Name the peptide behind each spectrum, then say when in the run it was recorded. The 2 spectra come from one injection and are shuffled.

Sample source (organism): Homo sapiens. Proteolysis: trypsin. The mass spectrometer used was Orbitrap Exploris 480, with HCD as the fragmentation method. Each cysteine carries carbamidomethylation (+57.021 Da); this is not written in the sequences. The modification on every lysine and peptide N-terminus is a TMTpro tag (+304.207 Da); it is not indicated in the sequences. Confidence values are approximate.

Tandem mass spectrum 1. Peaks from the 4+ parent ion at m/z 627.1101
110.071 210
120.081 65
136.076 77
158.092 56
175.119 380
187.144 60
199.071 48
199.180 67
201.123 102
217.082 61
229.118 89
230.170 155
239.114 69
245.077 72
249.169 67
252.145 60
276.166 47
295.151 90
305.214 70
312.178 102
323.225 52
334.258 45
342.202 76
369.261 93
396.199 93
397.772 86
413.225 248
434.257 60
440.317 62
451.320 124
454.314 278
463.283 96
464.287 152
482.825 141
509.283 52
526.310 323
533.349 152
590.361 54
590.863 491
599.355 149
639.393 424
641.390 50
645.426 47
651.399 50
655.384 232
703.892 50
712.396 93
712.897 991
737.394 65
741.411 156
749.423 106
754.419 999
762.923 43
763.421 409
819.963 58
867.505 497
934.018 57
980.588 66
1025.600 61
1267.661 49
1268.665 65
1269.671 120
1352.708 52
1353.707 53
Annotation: 754.419 -> y6; 712.897 -> b8^2; 867.505 -> y7; 590.863 -> b6^2; 639.393 -> y5; 763.421 -> b9^2; 175.119 -> y1; 526.310 -> y4; 454.314 -> b3^2; 413.225 -> y3; 655.384 -> b7^2; 110.071 -> imm. H; 533.349 -> b5^2; 482.825 -> b4^2; 312.178 -> y2; 201.123 -> ID-CO internal; 369.261 -> b1^2; 396.199 -> y3-NH3; 295.151 -> y2-NH3; 229.118 -> ID internal; 397.772 -> b2^2; 342.202 -> IID internal; 245.077 -> DE internal; 305.214 -> intact tag; 239.114 -> TH internal; 980.588 -> y8; 737.394 -> y6-NH3; 217.082 -> TD internal; 252.145 -> y6^3; 434.257 -> y7^2; 819.963 -> b10^2; 934.018 -> b12^2; 158.092 -> y1-NH3; 509.283 -> y4-NH3; 703.892 -> b8-H2O^2; 199.071 -> TD-H2O internal
Assignment: KGLGTDEDTIIDIITHR
Match confidence: 99%
tR = 115.2 min

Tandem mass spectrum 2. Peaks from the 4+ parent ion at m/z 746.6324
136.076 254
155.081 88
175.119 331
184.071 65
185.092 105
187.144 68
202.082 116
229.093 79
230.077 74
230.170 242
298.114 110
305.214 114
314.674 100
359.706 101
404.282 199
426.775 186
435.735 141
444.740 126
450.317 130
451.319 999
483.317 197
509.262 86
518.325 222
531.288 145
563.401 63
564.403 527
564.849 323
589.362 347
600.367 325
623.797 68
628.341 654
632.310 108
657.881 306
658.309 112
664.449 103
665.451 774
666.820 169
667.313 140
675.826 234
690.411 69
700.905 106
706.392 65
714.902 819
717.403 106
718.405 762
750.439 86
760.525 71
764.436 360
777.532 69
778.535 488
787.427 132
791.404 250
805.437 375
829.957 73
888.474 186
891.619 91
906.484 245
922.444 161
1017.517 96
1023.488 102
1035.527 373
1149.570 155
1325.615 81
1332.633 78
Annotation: 714.902 -> b7^2; 628.341 -> y6; 764.436 -> b8^2; 175.119 -> y1; 600.367 -> b5^2; 564.849 -> b4^2; 657.881 -> b6^2; 136.076 -> imm. Y; 791.404 -> y7; 483.317 -> b3^2; 426.775 -> b2^2; 922.444 -> y8; 531.288 -> y5; 202.082 -> SGG internal; 305.214 -> intact tag; 1023.488 -> y9; 314.674 -> y6^2; 1325.615 -> y13; 829.957 -> b9^2; 706.392 -> b7-NH3^2; 184.071 -> SGG-H2O internal
Assignment: KDLYAN[Deamidated]NVMSGGTTMYPGIADR
Match confidence: 95%
tR = 97.3 min